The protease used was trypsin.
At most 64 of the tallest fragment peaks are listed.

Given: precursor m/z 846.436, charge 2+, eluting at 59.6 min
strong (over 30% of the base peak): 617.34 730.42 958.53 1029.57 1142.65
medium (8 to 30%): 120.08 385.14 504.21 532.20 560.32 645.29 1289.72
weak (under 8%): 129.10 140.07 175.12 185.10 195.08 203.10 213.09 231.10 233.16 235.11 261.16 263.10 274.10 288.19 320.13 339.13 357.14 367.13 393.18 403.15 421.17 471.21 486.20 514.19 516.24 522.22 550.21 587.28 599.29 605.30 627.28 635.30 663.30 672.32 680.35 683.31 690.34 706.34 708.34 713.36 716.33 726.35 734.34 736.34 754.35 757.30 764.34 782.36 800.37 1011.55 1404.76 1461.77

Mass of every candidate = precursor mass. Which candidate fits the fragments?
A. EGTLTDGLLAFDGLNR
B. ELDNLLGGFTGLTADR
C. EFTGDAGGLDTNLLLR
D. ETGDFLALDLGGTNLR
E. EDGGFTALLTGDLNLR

D.

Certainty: very strong
Annotated peaks: 120.08 is imm(F) | 175.12 is y1 | 203.10 is a2 | 231.10 is b2 | 233.16 is int(FL-CO) | 235.11 is int(DF-CO) | 261.16 is int(FL) | 263.10 is int(DF) | 274.10 is int(TGD) | 385.14 is b4-H2O | 403.15 is b4 | 421.17 is int(TGDF) | 522.22 is a5 | 532.20 is b5-H2O | 550.21 is b5 | 560.32 is y5 | 617.34 is y6 | 635.30 is a6 | 645.29 is b6-H2O | 663.30 is b6 | 706.34 is a7 | 716.33 is b7-H2O | 730.42 is y7 | 734.34 is b7 | 958.53 is y9 | 1011.55 is y10-H2O | 1029.57 is y10 | 1142.65 is y11 | 1289.72 is y12 | 1404.76 is y13 | 1461.77 is y14